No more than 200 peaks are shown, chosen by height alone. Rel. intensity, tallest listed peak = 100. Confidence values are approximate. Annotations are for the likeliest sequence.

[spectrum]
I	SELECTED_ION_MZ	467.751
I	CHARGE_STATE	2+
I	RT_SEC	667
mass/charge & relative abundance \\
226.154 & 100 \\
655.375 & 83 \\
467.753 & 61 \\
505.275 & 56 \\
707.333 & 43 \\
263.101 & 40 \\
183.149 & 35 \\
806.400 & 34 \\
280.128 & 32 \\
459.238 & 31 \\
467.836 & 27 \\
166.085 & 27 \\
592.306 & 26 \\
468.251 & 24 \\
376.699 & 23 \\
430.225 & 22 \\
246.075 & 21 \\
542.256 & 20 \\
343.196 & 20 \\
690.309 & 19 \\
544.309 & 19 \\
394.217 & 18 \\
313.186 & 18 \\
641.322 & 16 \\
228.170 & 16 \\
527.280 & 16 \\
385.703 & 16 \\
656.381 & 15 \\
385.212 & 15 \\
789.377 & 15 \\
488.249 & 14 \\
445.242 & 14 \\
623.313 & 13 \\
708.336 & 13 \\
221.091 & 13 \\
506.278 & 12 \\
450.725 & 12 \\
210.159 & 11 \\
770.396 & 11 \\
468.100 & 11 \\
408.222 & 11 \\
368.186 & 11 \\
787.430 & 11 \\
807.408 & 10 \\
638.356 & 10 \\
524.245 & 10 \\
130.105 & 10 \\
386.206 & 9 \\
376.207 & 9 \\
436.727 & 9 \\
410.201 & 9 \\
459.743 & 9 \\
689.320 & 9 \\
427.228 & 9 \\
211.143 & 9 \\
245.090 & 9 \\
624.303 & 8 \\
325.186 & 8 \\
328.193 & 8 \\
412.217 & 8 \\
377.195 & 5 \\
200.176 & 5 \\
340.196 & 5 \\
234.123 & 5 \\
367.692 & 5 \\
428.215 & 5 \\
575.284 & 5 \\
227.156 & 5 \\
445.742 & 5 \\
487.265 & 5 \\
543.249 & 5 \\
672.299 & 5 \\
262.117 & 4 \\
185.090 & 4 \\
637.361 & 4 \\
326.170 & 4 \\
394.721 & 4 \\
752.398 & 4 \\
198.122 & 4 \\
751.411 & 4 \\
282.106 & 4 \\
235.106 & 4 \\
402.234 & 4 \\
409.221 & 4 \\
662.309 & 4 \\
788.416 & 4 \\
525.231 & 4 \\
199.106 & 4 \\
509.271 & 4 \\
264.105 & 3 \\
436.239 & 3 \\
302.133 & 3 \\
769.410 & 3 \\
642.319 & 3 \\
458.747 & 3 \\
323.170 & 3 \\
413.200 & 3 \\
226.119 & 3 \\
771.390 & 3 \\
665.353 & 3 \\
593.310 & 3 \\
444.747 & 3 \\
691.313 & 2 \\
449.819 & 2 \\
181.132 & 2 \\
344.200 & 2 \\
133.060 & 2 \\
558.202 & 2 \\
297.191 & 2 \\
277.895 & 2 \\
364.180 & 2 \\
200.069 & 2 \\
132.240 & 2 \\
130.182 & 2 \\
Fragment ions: 166.085 y1, 185.090 int. SP, 200.176 a2, 210.159 b2-H2O, 211.143 b2-NH3, 226.154 int. PK, 227.156 int. PK M+1, 228.170 b2, 262.117 y2-H2O, 263.101 y2-NH3, 264.105 y2-NH3 M+1, 280.128 y2, 302.133 int. VDS, 313.186 int. SPK, 325.186 b3-H2O, 326.170 b3-NH3, 328.193 b6 2+, 340.196 int. PKN, 343.196 b3, 344.200 b3 M+1, 376.207 b7-H2O 2+, 376.699 b7-NH3 2+, 385.212 b7 2+, 402.234 a4, 408.222 y3, 412.217 b4-H2O, 413.200 b4-NH3, 427.228 int. SPKN, 428.215 int. DSPK, 430.225 b4, 458.747 p-H2O 2+, 459.238 p-NH3 2+, 459.743 p-NH3 2+ M+1, 467.753 p 2+, 468.251 p 2+ M+1, 487.265 y4-H2O, 488.249 y4-NH3, 505.275 y4, 506.278 y4 M+1, 509.271 b5-H2O, 527.280 b5, 575.284 y5-NH3, 592.306 y5, 593.310 y5 M+1, 637.361 b6-H2O, 655.375 b6, 656.381 b6 M+1, 689.320 y6-H2O, 690.309 y6-NH3, 691.313 y6-NH3 M+1, 707.333 y6, 708.336 y6 M+1, 751.411 b7-H2O, 752.398 b7-NH3, 769.410 b7, 789.377 y7-NH3, 806.400 y7, 807.408 y7 M+1
Proposed sequence: KVDSPKNF
Certainty: very strong, 99%
PTMs: none | Elemental formula: C42H67N11O13 | Monoisotopic mass: 933.4920 Da | Backbone bonds with an ion: 7 of 7 | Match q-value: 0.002 | Species: Mus musculus | Precursor neutral mass: 933.487 Da | Residues the ladder does not order: none

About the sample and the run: Organism: Mus musculus. The sample: strain: HEK293T (expression host); material: purified recombinant ADAMTSL2-Myc-6xHis protein. Enzyme used for proteolysis: chymotrypsin. MS2 spectra: HCD, acquired on Q Exactive.